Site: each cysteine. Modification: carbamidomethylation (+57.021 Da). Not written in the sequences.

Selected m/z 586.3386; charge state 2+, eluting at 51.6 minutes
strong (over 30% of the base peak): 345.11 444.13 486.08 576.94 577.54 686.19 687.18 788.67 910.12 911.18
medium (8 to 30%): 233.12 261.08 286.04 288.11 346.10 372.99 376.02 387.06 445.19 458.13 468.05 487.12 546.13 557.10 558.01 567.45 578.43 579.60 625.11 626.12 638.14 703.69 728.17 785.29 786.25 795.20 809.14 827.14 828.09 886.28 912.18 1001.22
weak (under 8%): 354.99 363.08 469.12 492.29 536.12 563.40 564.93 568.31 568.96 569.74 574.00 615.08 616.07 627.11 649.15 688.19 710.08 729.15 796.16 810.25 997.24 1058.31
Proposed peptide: IGDTVEIVGLR - 99%
Molecular formula: C51H90N14O17
Explained intensity: 48%
Backbone bonds with an ion: 9 of 10
Order taken from the database: G2-D3
Ions assigned: y2 (288.11) | y3 (345.11) | y4 (444.13) | y5 (557.10) | y6 (686.19) | y7 (785.29) | y8 (886.28) | y10 (1058.31) | b3 (286.04) | b4 (387.06) | b5 (486.08) | b6 (615.08) | b7 (728.17) | b8 (827.14) | b10 (997.24) | b5-H2O (468.05) | b7-H2O (710.08) | a5 (458.13) | parent-H2O^2 (577.54) | y4 isotope (445.19) | b5 isotope (487.12) | y6 isotope (687.18) | b7 isotope (729.15) | y7 isotope (786.25) | b8 isotope (828.09)

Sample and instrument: Digestion was done with trypsin. Ions fragmented via CID. Expect fragment mass errors of up to 0.5 m/z.